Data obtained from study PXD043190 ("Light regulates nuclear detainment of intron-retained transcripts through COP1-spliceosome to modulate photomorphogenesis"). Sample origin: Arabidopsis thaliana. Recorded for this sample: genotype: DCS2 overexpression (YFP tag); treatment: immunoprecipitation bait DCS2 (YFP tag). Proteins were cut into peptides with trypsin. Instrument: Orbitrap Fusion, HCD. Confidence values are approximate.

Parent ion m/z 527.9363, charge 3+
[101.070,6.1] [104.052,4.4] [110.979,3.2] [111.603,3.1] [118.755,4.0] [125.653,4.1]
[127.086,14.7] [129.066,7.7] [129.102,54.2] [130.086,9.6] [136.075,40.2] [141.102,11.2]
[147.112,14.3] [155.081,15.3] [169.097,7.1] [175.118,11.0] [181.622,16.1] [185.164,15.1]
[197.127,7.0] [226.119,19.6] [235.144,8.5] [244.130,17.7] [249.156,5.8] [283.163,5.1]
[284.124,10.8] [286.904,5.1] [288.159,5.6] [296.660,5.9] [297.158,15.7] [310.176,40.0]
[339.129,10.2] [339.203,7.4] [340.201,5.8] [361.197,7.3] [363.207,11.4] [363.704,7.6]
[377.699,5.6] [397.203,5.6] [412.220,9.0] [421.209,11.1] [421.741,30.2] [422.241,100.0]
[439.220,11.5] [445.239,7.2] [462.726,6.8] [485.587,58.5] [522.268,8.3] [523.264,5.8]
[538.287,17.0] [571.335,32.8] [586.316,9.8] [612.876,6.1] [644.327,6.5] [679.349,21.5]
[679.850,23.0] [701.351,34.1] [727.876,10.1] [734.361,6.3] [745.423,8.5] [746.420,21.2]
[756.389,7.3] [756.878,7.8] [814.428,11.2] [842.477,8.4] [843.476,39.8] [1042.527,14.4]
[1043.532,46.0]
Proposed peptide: AGPADKPMIYVEYK, secure, 99%
Chemical formula: C73H112N16O21S
Monoisotopic mass: 1580.7909 Da
Error: -2.4 ppm
Precursor neutral mass: 1580.787 Da
Residues the ladder does not order: A1-G2, D5-K6, P7-M8
Peak annotations: {"101.070": "a2", "104.052": "Imm-M", "129.066": "b2", "129.102": "y1-H2O", "130.086": "y1-NH3", "136.075": "Imm-Y", "147.112": "y1", "226.119": "b3", "284.124": "internal PAD", "297.158": "b4", "310.176": "y2", "412.220": "internal PADK", "421.209": "y3-H2O", "439.220": "y3", "538.287": "y4", "701.351": "y5", "814.428": "y6", "1042.527": "y8"}